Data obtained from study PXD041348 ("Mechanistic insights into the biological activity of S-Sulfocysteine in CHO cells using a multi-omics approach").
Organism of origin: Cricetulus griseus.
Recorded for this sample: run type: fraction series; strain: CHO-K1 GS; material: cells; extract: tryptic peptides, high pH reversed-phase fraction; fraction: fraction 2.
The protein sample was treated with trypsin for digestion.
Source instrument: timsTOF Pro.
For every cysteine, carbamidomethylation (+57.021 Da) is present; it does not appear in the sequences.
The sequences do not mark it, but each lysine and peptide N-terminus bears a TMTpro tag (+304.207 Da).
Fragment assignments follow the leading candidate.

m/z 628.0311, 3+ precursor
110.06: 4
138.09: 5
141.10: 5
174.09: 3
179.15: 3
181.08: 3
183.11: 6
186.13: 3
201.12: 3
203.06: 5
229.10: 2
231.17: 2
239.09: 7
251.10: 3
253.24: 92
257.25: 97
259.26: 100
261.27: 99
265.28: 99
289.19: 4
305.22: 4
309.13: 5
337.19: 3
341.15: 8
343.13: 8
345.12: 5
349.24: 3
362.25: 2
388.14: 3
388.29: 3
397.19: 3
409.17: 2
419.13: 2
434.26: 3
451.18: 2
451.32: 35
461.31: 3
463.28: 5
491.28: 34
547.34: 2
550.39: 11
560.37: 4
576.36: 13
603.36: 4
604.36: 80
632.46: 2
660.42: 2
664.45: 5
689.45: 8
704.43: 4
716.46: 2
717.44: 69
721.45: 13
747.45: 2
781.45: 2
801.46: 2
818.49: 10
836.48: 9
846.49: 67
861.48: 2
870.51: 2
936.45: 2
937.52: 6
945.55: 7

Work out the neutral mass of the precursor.
1881.071 Da; that is (m/z − 1.00728) times 3.

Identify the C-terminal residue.
Lysine [K].

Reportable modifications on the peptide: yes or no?
No, nothing to report.

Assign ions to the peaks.
451.32 [y1 +K]; 550.39 [y2 +V]; 721.45 [y4 +GN]; 836.48 [y5 +D]; 937.52 [y6 +T]; 491.28 [b2 +GE]; 604.36 [b3 +L]; 717.44 [b4 +L]; 846.49 [b5 +E]; 945.55 [b6 +V]; 704.43 [y4-NH3]; 463.28 [a2]; 576.36 [a3]; 689.45 [a4]; 818.49 [a5]; 305.22 [tag ion]

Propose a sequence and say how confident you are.
#1 GELLEVTDGNVK - 99%

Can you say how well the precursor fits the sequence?
Calculation gives m/z 628.0308, hence an error of +0.5 ppm.

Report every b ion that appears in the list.
b2, b3, b4, b5 and b6.

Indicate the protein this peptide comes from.
N-alpha-acetyltransferase 25, NatB auxiliary subunit (Naa25, G3H283), residues 821 to 832 (other genes whose proteins hold it: 1).